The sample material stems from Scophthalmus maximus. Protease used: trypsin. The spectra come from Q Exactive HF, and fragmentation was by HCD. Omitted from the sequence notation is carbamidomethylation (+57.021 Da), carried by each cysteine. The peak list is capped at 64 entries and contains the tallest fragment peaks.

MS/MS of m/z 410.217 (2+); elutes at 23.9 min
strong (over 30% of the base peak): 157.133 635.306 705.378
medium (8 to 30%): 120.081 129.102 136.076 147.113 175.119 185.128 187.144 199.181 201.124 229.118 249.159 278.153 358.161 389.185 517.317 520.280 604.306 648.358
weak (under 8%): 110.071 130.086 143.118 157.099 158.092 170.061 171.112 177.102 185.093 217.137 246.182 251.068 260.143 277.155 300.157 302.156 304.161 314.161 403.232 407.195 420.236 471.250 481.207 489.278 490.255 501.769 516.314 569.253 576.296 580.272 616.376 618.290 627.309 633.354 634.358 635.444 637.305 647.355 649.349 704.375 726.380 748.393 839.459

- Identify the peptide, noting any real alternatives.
  AIDLEMK
Match confidence: 0.99
Other possibilities: none

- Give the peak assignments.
  m/z 157.133: a2
m/z 635.306: y5
m/z 278.153: y2
m/z 358.161: internal DLE
m/z 185.128: b2
m/z 147.113: y1
m/z 129.102: y1-H2O
m/z 229.118: internal ID
m/z 520.280: y4
m/z 201.124: internal ID-CO
m/z 389.185: y3-H2O
m/z 130.086: y1-NH3
m/z 407.195: y3
m/z 748.393: y6
m/z 260.143: y2-H2O
m/z 300.157: b3
Probably mixed in: LGMLVER, charge 2, m/z 409.23; its peaks: b2 171.112, y1 175.119, b3 302.156, y2 304.161, y3 403.232, y4 516.314, y5 647.355, y6 704.375